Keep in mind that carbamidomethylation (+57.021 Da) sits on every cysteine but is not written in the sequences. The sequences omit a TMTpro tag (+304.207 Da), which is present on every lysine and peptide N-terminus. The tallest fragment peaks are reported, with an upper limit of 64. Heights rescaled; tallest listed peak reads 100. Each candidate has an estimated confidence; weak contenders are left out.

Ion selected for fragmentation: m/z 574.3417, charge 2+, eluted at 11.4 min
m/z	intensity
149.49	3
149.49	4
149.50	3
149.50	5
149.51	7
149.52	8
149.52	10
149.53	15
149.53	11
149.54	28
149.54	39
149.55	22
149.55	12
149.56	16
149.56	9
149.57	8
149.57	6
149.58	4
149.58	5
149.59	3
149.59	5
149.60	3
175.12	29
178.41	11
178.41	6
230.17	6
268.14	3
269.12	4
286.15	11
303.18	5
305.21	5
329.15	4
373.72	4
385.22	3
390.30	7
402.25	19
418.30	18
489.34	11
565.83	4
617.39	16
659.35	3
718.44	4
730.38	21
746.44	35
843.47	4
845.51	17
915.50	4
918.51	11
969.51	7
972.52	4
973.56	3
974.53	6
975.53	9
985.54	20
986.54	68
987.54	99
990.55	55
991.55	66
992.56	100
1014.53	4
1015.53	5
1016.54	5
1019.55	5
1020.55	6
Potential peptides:
  IAQEVQR: 99%
Calculated mass: 1146.6682 Da | Error: +0.6 ppm | Backbone bonds with an ion: 6 of 6 | Source protein: Negative elongation factor C/D (NELFCD, Q8IXH7) | Position in protein: 261-267 | Residues the ladder does not order: none
Peak identities:
y1 175.12
y2-NH3 286.15
y2 303.18
whole tag 305.21
internal AQE 329.15
y3-NH3 385.22
a1 390.30
y3 402.25
b1 418.30
b2 489.34
prec-NH3++ 565.83
b3 617.39
y5 659.35
a4 718.44
y6 730.38
b4 746.44
b5 845.51
b6 973.56

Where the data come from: In terms of species, the sample is from Homo sapiens. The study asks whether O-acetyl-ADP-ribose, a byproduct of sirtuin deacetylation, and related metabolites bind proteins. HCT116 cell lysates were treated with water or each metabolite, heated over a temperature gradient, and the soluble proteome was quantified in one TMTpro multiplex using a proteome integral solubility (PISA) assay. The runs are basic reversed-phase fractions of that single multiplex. Conditions of this sample: strain: HCT116; material: cell lysate; extract: soluble fraction after 48-58 °C heat gradient; multiplexed treatments: water control, O-acetyl-ADP-ribose, ADP-ribose, nicotinamide, NAD, AMP (1 mM each). The protease used was trypsin. Setup: Orbitrap Fusion Lumos, HCD.